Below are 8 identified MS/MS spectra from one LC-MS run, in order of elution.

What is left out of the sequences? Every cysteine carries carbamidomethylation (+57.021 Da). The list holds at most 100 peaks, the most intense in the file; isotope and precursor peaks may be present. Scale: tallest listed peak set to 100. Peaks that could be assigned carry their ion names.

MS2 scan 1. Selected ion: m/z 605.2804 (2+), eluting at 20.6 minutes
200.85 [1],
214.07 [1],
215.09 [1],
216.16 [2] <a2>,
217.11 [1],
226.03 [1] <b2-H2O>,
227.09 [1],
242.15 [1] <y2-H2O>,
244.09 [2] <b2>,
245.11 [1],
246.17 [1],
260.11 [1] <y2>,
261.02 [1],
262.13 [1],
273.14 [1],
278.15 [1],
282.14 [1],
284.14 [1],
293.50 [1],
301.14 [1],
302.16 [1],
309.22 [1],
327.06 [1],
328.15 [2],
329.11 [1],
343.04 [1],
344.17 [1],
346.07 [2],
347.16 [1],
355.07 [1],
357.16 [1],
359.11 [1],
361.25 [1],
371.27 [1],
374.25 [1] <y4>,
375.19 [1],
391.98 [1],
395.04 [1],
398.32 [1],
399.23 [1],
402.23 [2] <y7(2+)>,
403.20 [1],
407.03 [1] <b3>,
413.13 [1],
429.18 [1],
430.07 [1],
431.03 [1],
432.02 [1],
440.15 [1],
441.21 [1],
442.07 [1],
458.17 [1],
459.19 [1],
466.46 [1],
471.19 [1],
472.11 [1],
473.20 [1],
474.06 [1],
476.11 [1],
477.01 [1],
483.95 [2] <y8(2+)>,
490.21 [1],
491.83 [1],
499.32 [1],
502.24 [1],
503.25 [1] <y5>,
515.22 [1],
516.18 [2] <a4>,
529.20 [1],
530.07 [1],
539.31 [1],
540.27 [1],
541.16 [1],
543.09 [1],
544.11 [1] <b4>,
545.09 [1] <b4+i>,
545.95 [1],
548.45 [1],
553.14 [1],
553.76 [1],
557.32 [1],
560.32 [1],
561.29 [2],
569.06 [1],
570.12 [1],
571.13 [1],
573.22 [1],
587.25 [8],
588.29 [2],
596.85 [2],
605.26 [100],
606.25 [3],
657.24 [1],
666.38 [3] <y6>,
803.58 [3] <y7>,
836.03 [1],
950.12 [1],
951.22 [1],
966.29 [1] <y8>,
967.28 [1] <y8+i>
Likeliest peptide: NEYHYEGGIK - 0.99
Modified residues: none
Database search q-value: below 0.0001

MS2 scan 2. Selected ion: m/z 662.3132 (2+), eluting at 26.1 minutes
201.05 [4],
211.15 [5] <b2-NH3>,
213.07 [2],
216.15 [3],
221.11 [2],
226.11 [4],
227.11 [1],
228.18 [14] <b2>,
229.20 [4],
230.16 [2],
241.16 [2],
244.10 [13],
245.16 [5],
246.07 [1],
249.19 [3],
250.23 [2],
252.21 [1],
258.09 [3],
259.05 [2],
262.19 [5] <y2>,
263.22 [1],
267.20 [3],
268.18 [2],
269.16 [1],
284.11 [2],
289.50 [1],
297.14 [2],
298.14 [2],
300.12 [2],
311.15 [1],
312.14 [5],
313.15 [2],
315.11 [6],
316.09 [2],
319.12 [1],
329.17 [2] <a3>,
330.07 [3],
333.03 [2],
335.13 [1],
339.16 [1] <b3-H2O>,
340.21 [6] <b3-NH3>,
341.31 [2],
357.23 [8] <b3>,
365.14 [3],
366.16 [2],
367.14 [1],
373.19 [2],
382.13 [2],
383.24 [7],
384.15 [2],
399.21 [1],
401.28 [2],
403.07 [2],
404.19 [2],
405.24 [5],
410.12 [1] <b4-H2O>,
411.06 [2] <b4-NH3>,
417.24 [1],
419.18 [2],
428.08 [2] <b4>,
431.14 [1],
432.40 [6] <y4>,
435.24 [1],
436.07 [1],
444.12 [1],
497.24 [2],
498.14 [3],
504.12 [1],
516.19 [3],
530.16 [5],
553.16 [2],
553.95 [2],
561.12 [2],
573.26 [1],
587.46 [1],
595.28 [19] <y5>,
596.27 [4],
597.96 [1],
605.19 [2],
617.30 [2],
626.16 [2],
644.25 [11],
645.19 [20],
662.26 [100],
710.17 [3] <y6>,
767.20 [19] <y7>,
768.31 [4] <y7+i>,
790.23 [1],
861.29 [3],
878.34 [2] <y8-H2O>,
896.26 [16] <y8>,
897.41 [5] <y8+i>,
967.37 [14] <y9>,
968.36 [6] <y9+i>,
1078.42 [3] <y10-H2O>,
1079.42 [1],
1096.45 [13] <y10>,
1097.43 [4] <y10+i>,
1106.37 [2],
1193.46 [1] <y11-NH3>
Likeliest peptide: INEAEGDYGLSR - 0.99
Modified residues: none
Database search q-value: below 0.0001

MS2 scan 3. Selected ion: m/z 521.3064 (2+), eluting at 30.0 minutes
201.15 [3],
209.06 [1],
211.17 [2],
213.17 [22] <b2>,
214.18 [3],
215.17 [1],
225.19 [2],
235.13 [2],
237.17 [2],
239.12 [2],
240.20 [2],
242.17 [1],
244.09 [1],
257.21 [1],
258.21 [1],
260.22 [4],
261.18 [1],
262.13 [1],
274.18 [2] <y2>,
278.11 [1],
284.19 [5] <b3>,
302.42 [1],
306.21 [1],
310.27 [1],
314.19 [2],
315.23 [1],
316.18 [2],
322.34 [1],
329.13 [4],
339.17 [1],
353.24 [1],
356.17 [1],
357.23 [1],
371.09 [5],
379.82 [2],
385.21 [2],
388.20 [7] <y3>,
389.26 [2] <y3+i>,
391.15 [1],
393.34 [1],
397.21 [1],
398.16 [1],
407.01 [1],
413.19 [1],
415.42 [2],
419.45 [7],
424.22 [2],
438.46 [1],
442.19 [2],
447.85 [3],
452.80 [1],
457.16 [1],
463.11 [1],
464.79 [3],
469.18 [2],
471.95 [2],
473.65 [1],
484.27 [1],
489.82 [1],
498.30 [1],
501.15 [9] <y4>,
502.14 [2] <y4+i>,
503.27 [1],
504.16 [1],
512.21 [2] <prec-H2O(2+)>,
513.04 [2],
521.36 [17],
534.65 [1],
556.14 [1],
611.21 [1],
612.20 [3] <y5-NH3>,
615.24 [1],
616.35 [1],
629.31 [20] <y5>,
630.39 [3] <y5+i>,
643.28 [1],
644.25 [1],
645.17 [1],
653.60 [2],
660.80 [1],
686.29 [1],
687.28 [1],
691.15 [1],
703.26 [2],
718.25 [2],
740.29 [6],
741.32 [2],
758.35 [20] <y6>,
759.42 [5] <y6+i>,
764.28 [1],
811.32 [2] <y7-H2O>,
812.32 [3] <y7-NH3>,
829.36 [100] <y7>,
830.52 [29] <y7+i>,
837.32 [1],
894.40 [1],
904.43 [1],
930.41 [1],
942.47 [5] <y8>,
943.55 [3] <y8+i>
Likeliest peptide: VIAEQLNVR - 0.99
Modified residues: none
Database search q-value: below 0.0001

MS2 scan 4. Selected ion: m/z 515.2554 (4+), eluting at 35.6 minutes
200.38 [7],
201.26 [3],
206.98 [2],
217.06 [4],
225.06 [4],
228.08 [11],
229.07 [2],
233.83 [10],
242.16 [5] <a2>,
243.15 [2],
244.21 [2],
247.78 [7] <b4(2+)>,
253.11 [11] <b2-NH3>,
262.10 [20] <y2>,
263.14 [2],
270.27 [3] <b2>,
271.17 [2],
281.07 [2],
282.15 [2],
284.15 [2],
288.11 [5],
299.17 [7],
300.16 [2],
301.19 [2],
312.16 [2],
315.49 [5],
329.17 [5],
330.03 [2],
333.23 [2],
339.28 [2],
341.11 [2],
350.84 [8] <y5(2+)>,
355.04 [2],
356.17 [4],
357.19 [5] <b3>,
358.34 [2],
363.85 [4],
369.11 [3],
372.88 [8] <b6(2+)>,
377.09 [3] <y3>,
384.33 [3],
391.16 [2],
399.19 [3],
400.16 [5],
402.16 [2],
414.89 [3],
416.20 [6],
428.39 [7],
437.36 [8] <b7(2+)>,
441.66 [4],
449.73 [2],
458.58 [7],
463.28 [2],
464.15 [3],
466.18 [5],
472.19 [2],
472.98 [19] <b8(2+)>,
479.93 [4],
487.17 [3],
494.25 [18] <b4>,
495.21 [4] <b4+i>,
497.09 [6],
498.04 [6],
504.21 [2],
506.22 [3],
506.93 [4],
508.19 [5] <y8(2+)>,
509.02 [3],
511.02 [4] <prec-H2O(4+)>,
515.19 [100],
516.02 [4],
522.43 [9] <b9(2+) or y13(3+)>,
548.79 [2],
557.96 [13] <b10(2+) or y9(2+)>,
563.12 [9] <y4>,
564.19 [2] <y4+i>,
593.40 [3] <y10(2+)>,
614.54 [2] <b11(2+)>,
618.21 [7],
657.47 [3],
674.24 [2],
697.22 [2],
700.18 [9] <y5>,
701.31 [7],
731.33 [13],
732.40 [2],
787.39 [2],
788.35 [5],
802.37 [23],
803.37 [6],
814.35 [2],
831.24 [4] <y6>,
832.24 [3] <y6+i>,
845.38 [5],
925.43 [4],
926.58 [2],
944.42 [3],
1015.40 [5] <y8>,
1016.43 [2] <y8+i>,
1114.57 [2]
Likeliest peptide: RISHYSEAVALMHWDSR - 0.99
Modified residues: none
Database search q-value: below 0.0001

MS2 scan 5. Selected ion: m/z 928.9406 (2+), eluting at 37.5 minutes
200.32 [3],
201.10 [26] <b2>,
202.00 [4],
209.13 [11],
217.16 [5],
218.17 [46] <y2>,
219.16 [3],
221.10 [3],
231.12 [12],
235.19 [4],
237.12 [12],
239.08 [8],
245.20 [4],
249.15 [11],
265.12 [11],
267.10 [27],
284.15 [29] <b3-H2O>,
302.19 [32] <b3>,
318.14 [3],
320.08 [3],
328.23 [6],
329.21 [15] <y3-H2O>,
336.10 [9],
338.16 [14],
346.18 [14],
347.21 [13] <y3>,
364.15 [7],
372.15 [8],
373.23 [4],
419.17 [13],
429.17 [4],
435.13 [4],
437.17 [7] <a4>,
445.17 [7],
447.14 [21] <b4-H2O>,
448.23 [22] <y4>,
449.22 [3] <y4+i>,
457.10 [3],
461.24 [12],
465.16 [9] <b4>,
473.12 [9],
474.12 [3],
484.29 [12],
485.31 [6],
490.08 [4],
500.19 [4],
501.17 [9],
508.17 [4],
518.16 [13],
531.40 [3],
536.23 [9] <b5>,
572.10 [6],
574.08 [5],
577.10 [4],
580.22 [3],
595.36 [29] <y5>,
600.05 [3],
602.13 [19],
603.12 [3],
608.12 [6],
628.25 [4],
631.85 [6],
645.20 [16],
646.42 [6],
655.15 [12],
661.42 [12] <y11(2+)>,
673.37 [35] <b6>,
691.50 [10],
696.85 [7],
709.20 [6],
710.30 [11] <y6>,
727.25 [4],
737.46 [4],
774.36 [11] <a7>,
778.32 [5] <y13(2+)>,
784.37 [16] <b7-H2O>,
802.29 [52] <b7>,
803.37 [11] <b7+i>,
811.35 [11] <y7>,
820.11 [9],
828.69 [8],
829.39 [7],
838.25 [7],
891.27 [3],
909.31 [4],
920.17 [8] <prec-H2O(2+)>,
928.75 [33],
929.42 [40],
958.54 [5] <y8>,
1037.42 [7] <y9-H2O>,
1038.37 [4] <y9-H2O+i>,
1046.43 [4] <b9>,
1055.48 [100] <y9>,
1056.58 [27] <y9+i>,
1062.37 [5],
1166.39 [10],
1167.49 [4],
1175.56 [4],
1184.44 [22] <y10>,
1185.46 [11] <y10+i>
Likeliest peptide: TVTYAHEPFTDFTEAK - 0.99
Modified residues: none
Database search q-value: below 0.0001

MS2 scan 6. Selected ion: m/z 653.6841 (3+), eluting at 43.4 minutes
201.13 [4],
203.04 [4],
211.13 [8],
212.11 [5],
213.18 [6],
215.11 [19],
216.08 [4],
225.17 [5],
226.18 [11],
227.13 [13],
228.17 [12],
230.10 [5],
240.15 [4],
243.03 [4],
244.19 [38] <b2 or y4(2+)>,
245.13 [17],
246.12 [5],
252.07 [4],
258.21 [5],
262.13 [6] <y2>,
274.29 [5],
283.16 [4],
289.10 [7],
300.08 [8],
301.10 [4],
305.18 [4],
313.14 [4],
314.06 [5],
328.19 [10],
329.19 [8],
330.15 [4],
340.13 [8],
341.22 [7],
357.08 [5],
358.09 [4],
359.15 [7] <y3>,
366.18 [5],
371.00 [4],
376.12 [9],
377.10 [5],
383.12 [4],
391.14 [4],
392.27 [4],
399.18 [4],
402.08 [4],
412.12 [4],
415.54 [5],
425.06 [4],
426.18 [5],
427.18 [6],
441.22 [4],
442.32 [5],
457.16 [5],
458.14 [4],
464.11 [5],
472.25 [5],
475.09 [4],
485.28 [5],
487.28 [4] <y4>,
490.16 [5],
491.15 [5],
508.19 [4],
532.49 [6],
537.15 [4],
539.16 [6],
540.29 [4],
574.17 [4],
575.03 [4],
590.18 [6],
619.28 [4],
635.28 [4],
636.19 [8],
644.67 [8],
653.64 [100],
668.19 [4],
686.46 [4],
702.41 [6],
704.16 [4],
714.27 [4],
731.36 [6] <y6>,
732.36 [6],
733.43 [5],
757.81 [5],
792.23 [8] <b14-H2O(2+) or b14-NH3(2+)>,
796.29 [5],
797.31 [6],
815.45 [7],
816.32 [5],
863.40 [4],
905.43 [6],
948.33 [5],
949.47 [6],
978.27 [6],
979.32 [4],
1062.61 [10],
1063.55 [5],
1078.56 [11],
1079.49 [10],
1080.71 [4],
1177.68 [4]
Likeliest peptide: WGTAELKDIDVPFKPSR - 0.90
Modified residues: none
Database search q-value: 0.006

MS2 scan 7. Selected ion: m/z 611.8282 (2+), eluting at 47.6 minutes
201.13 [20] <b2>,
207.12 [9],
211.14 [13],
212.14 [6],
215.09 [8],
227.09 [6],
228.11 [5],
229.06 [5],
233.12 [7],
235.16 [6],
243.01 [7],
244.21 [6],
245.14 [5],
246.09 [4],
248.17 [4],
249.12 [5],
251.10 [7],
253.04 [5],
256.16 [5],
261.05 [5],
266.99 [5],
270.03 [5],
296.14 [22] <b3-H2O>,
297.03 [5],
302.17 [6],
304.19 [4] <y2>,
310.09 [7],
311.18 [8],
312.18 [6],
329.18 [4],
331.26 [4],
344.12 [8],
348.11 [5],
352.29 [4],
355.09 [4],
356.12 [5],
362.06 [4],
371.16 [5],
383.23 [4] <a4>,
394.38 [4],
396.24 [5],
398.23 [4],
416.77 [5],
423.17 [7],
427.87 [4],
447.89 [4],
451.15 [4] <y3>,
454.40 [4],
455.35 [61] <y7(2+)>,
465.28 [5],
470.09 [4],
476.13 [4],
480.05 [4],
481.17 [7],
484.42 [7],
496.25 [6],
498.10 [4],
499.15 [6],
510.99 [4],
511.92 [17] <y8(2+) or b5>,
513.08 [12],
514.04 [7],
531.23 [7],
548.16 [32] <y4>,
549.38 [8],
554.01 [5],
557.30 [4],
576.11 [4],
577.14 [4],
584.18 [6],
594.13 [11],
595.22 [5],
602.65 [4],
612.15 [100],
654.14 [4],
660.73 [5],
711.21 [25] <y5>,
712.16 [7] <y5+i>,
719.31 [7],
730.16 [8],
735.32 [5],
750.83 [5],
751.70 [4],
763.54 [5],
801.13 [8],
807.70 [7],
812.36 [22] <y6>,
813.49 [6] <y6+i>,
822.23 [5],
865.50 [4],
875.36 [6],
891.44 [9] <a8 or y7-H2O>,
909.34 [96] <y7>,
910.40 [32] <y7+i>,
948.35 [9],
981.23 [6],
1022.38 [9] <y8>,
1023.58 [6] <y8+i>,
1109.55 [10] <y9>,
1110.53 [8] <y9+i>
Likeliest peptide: ISLPTYPFER - 0.99
Modified residues: none
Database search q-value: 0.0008

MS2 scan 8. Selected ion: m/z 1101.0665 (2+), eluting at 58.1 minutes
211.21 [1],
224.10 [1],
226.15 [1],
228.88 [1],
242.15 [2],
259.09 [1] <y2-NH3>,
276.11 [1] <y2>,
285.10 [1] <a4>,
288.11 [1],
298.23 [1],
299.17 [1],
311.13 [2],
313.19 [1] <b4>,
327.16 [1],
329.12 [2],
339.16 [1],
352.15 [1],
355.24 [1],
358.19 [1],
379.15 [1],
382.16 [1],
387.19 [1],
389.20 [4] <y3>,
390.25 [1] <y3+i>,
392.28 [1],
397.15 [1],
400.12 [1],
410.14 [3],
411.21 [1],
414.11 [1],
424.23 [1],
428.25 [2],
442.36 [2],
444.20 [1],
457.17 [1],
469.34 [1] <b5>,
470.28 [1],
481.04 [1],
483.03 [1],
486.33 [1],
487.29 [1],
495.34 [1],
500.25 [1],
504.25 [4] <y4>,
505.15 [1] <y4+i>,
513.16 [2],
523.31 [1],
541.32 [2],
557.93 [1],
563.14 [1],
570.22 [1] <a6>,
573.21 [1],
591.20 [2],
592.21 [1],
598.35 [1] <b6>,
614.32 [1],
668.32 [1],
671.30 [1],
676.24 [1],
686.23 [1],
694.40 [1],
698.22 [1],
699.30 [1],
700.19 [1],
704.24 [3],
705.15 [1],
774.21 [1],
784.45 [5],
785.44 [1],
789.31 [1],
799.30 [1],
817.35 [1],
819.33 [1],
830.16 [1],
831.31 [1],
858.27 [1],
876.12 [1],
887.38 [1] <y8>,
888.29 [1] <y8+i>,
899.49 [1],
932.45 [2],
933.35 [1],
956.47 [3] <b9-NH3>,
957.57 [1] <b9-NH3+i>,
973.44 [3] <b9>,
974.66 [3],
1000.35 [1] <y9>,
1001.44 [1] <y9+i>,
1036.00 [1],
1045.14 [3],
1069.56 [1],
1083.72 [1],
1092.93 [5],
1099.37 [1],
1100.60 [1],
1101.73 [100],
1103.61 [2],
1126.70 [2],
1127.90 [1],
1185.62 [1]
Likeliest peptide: AGALREFLDEVLGPNDDITR - 0.99
Modified residues: none
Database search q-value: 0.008

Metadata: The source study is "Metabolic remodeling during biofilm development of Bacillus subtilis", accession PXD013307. Sample species: Bacillus subtilis subsp. subtilis NCIB 3610 = ATCC 6051 = DSM 10. The sample: strain: NCIB 3610; material: pellicle biofilm cells; time: 28 h. Proteolysis: trypsin. The fragmentation method was HCD. Fragment masses are of low resolution, good to about 0.5 m/z.